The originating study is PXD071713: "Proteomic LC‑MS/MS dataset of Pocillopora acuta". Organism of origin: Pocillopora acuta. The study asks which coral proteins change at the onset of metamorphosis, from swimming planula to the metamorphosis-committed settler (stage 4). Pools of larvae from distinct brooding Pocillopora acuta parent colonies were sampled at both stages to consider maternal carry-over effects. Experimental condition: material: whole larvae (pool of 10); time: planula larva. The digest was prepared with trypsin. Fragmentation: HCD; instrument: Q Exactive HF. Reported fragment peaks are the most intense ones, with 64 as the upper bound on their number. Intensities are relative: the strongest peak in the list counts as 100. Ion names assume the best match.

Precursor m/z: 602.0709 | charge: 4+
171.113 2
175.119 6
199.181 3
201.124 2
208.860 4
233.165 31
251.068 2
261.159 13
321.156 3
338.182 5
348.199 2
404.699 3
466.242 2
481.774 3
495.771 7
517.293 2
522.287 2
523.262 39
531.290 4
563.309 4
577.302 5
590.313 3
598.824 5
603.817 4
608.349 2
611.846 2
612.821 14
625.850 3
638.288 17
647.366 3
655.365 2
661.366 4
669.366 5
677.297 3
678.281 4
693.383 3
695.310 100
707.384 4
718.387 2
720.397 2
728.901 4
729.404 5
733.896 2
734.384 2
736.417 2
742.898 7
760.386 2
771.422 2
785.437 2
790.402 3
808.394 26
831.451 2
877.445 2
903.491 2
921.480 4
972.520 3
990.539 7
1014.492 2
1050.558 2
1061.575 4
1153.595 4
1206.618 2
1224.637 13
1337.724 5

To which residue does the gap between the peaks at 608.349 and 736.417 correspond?
gap=128.068; residue=glutamine (Q); residue mass=128.059

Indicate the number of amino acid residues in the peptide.
The peptide is 21 residues long.

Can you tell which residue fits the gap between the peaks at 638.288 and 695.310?
The separation is 57.022, consistent with glycine (G) at residue mass 57.021.

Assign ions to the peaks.
int IG at 171.113 | y1 at 175.119 | int SL at 201.124 | a2 at 233.165 | b2 at 261.159 | y2-NH3 at 321.156 | y2 at 338.182 | y7^2 at 404.699 | y3 at 466.242 | y4 at 523.262 | b5 at 608.349 | b11^2 at 625.850 | y5 at 638.288 | y6-H2O at 677.297 | y6-NH3 at 678.281 | y6 at 695.310 | b12^2 at 707.384 | b13-H2O^2 at 733.896 | b13-NH3^2 at 734.384 | b6 at 736.417 | b13^2 at 742.898 | y7 at 808.394 | y8 at 921.480

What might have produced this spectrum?
FLPLHQKADSLYALIGDGQYR
How sure: 99%
Not ruled out: n/a